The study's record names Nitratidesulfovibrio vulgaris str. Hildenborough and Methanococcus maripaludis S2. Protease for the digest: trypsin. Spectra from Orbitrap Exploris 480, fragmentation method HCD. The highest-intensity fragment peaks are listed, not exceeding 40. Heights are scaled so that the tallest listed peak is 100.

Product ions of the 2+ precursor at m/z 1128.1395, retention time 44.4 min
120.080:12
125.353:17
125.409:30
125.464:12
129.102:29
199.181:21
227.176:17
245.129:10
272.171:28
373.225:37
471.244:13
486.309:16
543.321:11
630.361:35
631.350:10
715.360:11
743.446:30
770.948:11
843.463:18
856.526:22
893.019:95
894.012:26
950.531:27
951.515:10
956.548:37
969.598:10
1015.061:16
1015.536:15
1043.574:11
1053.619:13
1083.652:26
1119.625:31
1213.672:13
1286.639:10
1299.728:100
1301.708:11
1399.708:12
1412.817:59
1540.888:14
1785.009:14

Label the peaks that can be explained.
272.171 is y2 +PR, 486.309 is y4 +TI, 543.321 is y5 +G, 630.361 is y6 +S, 743.446 is y7 +I, 856.526 is y8 +I, 969.598 is y9 +L, 1083.652 is y10 +N, 1299.728 is y12 +SE, 1412.817 is y13 +I, 1540.888 is y14 +K, 770.948 is y14^2, 1785.009 is y16 +PF, 893.019 is y16^2, 950.531 is y17^2 +D, 1015.061 is y18^2 +E, 227.176 is b2 +LI, 471.244 is b4 +ED, 715.360 is b6 +PF, 843.463 is b7 +K, 956.548 is b8 +I, 1043.574 is b9 +S, 1286.639 is b11 +EN, 199.181 is a2, 1119.625 is precursor-NH3^2, 245.129 is int. PF, 373.225 is int. PFK, 120.080 is Imm-F

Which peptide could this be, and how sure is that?
LIEDPFKISENLIISGTIPR
Chance of being right: 99%

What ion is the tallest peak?
The peak at m/z 1299.728 is y12: the last 12 residues (SENLIISGTIPR), charge 1+.

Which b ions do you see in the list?
b2, b4, b6, b7, b8, b9 and b11.

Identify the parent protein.
Metallo-beta-lactamase domain-containing protein (MMP0581, Q6LZP3, Methanococcus maripaludis), residues 122 to 141.